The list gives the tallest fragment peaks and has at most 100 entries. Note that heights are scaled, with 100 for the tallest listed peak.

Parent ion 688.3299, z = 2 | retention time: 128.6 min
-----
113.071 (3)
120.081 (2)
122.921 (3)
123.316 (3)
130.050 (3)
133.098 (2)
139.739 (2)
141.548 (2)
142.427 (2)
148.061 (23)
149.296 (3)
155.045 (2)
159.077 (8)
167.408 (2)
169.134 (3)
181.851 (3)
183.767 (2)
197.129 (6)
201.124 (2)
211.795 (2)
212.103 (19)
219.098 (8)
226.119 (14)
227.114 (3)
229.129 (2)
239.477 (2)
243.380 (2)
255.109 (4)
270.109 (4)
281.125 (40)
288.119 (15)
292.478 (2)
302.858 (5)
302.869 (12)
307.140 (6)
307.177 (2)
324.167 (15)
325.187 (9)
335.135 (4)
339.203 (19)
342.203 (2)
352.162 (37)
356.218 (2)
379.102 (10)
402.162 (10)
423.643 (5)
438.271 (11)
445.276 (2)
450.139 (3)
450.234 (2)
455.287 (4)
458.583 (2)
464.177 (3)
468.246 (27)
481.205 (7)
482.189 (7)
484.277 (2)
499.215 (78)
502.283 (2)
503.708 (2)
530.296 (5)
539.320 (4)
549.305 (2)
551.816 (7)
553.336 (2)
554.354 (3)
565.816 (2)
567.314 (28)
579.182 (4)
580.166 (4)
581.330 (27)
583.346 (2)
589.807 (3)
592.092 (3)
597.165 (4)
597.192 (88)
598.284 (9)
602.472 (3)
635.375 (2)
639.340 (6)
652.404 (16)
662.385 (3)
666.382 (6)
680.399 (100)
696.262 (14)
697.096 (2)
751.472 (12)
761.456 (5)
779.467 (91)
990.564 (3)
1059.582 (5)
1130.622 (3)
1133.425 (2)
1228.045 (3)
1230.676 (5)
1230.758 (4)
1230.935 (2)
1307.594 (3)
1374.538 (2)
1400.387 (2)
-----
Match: EKET(ph)GALYKEK [low, 60%]
Neutral mass: 1374.645 Da
Assigned peaks: y4-H2O+ = 549.305, y4+ = 567.314, b6-H3PO4+ = 598.284, precursor-H3PO4++ = 639.340, y5-H2O+ = 662.385, y5+ = 680.399, b6+ = 696.262

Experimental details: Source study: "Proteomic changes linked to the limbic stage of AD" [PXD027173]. Sample source (organism): Homo sapiens. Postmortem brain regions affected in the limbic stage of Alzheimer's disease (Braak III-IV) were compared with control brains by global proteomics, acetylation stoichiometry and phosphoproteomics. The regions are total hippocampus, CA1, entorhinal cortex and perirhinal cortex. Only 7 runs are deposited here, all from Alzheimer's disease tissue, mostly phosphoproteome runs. Sample details: material: brain tissue, entorhinal cortex; clinical group: Alzheimer's disease (Braak stage III-IV); extract: Fe(III)-IMAC phosphopeptide enrichment. The peptides come from proteins digested with trypsin. Data were collected with HCD fragmentation on Q Exactive HF.